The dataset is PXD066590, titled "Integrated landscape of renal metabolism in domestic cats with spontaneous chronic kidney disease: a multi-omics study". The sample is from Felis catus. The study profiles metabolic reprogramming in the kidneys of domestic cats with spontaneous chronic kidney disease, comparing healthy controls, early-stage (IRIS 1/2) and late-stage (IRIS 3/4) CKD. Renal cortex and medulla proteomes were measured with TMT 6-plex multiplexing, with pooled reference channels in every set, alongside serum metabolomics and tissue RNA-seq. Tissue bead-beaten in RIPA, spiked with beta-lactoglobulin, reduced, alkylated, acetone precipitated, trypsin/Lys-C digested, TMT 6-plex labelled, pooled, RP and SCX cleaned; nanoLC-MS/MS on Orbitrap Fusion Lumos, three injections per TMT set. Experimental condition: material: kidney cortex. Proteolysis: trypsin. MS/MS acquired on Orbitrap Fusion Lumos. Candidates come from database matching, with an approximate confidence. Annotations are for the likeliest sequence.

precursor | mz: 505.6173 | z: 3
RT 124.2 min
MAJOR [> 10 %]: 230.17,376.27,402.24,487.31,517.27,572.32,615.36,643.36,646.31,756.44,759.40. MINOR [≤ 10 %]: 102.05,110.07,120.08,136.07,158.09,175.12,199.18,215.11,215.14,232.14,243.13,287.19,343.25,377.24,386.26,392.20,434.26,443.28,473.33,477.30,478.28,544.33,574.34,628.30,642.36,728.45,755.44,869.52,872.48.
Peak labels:
- 175.12: y1 +R
- 232.14: y2 +G
- 402.24: y4 +GL
- 517.27: y5 +D
- 646.31: y6 +E
- 759.40: y7 +L
- 872.48: y8 +L
- 287.19: b1 +(tmt)-G
- 386.26: b2 +V
- 443.28: b3 +G
- 572.32: b4 +E
- 643.36: b5 +A
- 756.44: b6 +L
- 869.52: b7 +L
- 158.09: y1-17
- 215.11: y2-17
- 628.30: y6-18
- 544.33: a4
- 615.36: a5
- 728.45: a6
- 215.14: int(LE-28)
- 243.13: int(LE)
- 102.05: imm. E
- 230.17: cleaved tag
Leading candidate: (tmt)-GVGEALLEDGLGR (confidence 0.99)
Modifications: a TMT 6/10/11-plex tag on the N-terminus
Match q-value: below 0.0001
Taxon: Felis catus
Measured neutral mass: 1513.830 Da
Order not shown by the fragments: G10-L11